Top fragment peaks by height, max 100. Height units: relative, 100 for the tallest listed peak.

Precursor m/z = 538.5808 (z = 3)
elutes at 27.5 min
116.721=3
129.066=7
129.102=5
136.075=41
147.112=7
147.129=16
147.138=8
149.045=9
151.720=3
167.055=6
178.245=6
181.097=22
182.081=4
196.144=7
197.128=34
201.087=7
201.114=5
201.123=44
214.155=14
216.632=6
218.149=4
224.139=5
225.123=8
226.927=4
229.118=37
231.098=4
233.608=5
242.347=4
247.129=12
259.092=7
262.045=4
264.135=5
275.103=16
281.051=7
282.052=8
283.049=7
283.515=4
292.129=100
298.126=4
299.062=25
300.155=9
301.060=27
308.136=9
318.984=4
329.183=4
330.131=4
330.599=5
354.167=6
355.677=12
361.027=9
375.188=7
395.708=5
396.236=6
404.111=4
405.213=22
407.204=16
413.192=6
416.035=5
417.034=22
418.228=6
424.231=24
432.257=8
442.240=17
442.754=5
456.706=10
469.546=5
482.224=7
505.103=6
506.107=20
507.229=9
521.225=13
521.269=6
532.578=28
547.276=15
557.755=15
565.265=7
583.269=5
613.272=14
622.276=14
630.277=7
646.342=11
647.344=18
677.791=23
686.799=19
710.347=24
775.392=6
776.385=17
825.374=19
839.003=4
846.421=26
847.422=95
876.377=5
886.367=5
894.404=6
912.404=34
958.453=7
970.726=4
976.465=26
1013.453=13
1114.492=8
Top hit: QIEETTSDYDREK (very high, 99%)
PTMs: none; Cleavages seen: 9 of 12; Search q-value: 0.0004; Residues whose order the peaks leave open: Q1-I2, Y9-D10, R11-E12
What each peak is:
y1-H2O: 129.102
imm Y: 136.075
y1: 147.112
a2: 214.155
y3++: 216.632
b2-H2O: 224.139
b2-NH3: 225.123
b3-NH3: 354.167
y5++: 355.677
y6++: 413.192
y3: 432.257
y7++: 456.706
b4-H2O: 482.224
y8++: 507.229
precursor-H2O+++: 532.578
y9++: 557.755
b5-H2O: 583.269
y10-H2O++: 613.272
y10++: 622.276
y11-H2O++: 677.791
y11++: 686.799
y5: 710.347
y6: 825.374
y7-H2O: 894.404
y7: 912.404
y8: 1013.453
y9: 1114.492
Likely interfering peptide: VEAEVEAEAK/2 at m/z 537.77, with y2 218.149, b2 229.118, b3 300.155, y4 418.228, y5 547.276, y6 646.342, y8 846.421

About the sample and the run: Proteins were proteolysed with trypsin.